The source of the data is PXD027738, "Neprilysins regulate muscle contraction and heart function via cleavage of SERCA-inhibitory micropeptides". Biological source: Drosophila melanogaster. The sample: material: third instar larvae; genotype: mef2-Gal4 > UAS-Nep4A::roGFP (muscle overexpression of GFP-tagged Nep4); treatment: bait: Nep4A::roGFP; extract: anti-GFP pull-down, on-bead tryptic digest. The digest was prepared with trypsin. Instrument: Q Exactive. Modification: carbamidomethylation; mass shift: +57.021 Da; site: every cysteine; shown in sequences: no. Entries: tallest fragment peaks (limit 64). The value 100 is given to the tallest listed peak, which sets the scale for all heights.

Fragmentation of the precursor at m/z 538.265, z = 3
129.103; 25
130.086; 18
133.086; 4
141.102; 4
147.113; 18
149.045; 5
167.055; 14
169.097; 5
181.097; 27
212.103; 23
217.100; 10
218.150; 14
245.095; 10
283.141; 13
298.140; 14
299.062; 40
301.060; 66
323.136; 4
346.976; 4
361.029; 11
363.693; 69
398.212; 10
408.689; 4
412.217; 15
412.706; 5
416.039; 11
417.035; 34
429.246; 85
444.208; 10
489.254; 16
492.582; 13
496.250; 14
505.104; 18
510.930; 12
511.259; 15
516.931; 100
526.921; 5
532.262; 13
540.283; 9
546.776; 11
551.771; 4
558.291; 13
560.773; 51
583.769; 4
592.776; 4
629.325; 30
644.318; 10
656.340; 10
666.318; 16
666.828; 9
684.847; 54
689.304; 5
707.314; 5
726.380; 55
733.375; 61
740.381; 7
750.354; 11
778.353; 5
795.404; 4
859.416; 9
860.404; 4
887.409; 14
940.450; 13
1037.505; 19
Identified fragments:
147.11  y(1) +K
218.15  y(2) +A
429.25  y(4) +PN
558.29  y(5) +E
629.33  y(6) +A
726.38  y(7) +P
363.69  y(7)++
656.34  y(13)++
684.85  y(14)++ +G
733.38  y(15)++ +P
489.25  y(15)+++
245.10  b(2) +M(+15.99)P
408.69  b(8)++
887.41  b(9) +A
444.21  b(9)++
592.78  b(12)++ +PAE
129.10  y(1)-H2O
130.09  y(1)-NH3
412.22  y(4)-NH3
540.28  y(5)-H2O
181.10  b(2)-CH4SO
583.77  b(12)-H2O++
689.30  b(14)-H2O++
217.10  a(2)
859.42  a(9)
516.93  p-CH4SO+++
532.26  p-H2O+++
141.10  int AP-CO
169.10  int AP
212.10  int PN
283.14  int PNA
298.14  int PAE
398.21  int PGSR
Top hit: M(+15.99)PGSRPSSAPAEPNAK 98%
Calculated monoisotopic mass: 1611.7675 Da
Matched intensity: 64%
Backbone bonds with an ion: 10 of 15
Protein match: LD22662p (SNF4Agamma, Q9VDD2)